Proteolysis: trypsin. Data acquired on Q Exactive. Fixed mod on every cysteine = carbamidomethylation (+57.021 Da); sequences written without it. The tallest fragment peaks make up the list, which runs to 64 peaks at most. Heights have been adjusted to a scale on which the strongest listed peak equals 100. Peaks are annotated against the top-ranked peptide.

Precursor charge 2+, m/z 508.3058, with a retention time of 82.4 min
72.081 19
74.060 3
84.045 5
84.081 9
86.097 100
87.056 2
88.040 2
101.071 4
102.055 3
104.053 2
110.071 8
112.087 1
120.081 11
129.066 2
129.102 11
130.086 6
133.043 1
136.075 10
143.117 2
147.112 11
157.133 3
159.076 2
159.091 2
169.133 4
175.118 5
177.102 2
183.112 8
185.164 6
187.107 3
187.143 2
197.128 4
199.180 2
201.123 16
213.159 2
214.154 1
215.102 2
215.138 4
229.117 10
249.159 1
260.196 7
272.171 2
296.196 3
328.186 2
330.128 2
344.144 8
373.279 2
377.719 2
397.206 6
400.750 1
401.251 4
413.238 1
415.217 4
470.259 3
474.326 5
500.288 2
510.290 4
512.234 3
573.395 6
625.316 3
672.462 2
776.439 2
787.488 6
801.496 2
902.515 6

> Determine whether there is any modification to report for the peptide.
No modifications to list.

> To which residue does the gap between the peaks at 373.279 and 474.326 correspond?
The distance between the peaks is 101.047, which fits the residue mass of threonine (T), 101.048.

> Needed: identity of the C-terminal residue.
K, lysine.

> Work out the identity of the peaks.
72.081 immonium V | 74.060 immonium T | 84.081 immonium K-17 | 86.097 immonium L/I | 88.040 immonium D | 129.102 y1-18 | 130.086 y1-17 | 147.112 y1 | 187.107 int DV-28 | 187.143 int TI-28 | 197.128 int TI-18 | 201.123 a2 | 215.102 int DV | 215.138 int TI | 229.117 b2 | 260.196 y2 | 330.128 int DDV | 344.144 b3 | 373.279 y3 | 415.217 int DVVT | 474.326 y4 | 573.395 y5 | 625.316 b6-18 | 672.462 y6 | 787.488 y7 | 902.515 y8

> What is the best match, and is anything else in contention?
LDDVVTIIK
Estimated probability: 99%